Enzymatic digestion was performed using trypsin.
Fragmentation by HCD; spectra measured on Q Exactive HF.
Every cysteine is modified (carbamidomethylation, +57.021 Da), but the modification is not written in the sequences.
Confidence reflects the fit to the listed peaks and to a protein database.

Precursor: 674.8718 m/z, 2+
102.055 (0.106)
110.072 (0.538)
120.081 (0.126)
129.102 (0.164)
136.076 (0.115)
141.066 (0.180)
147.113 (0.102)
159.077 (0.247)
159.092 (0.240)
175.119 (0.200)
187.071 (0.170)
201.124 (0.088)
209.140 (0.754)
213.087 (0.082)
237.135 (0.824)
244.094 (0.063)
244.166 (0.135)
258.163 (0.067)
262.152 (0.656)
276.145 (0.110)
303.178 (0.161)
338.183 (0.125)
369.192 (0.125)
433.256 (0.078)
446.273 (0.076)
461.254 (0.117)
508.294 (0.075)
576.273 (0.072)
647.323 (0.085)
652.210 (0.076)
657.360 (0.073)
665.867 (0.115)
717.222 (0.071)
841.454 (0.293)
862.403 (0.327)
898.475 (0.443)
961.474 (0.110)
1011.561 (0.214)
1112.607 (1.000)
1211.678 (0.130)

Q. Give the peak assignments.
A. 175.119 y1; 262.152 y2; 841.454 y8; 898.475 y9; 1011.561 y10; 1112.607 y11; 1211.678 y12; 237.135 b2; 338.183 b3; 508.294 b5; 303.178 b6^2+; 433.256 b4-18; 209.140 a2; 665.867 parent-18^2+; 201.124 internal VT; 110.072 imm(H)

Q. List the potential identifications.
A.
1. HVTLGPGQSPLSR [confident, 99%]

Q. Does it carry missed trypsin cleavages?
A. No site was missed.

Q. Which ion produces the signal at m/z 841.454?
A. Ion: y8. m/z: 841.454. Corresponds to the last 8 residues (PGQSPLSR), charge 1+.

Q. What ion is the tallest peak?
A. The peak at m/z 1112.607 comes from y11, that is, the last 11 residues (TLGPGQSPLSR), charge 1+.